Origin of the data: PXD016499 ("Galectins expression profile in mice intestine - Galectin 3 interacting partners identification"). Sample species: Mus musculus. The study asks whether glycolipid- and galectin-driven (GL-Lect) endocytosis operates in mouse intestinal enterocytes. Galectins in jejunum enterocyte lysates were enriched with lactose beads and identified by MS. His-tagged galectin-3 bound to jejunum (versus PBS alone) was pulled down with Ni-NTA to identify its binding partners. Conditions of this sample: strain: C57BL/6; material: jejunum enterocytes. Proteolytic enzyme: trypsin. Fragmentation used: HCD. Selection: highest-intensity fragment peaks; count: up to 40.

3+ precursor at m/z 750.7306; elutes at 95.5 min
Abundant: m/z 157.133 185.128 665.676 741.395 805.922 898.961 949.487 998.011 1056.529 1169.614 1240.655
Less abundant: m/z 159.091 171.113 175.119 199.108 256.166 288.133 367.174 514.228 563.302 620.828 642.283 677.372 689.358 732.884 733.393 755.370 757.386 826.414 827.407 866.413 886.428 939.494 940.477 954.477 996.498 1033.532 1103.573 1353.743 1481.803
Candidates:
- ALAPTWEQLALGLEH(+57.02)SETVK - strong
Mods: carbamidomethylation on H15 | Calculated mass: 2249.1692 Da | Mass error: +0.3 ppm | Explained intensity: 88% | Bonds covered: 13 of 19 | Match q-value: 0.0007 | Protein match: Thioredoxin domain-containing protein 5 (Txndc5, Q91W90) | Position in protein: 208-227 | Protein's organism: Mus musculus
Peak labels: a2 at 157.133 | imm W at 159.091 | internal LG at 171.113 | b2 at 185.128 | internal PT at 199.108 | b3 at 256.166 | internal TW at 288.133 | internal PTWE at 514.228 | y5 at 563.302 | y11^2+ at 620.828 | internal PTWEQ at 642.283 | y17^3+ at 665.676 | y12^2+ at 677.372 | y18^3+ at 689.358 | y13-NH3^2+ at 732.884 | y13^2+ at 741.395 | internal PTWEQL at 755.370 | y6 at 757.386 | y14^2+ at 805.922 | y7 at 886.428 | y15^2+ at 898.961 | y16-H2O^2+ at 940.477 | y16^2+ at 949.487 | y17^2+ at 998.011 | y18^2+ at 1033.532 | y9 at 1056.529 | y10 at 1169.614 | y11 at 1240.655 | y12 at 1353.743 | y13 at 1481.803